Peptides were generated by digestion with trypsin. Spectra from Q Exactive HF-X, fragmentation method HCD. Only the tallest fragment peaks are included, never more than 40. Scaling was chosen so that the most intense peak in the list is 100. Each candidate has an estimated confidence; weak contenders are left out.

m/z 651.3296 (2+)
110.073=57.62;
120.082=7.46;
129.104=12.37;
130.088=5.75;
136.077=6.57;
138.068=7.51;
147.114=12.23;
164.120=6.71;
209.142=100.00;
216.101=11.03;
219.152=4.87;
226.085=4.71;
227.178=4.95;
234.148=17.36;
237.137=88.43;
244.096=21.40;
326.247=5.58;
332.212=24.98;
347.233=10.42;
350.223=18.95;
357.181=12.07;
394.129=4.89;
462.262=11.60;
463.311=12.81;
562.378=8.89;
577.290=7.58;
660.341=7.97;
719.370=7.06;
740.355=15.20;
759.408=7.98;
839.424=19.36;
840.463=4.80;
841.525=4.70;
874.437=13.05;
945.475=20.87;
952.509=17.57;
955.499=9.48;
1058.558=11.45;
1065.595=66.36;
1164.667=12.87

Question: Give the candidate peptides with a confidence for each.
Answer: NELADVEENIR
Est. probability: 99%

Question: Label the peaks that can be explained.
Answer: {"b2": 244.096, "y8": 945.475, "y7": 874.437, "b3": 357.181, "y9": 1058.558, "a2": 216.101, "y6": 759.408, "y5": 660.341, "b2-H2O": 226.085}
Probably mixed in: HVLIVYDDLSK, 2+, precursor 651.37. Ions: y1 147.114, y2 234.148, b2 237.137, y3 347.233, b3 350.223, y4 462.262, b4 463.311, b5 562.378, y5 577.290, y6 740.355, y7 839.424, y8 952.509, b8 955.499, y9 1065.595, y10 1164.667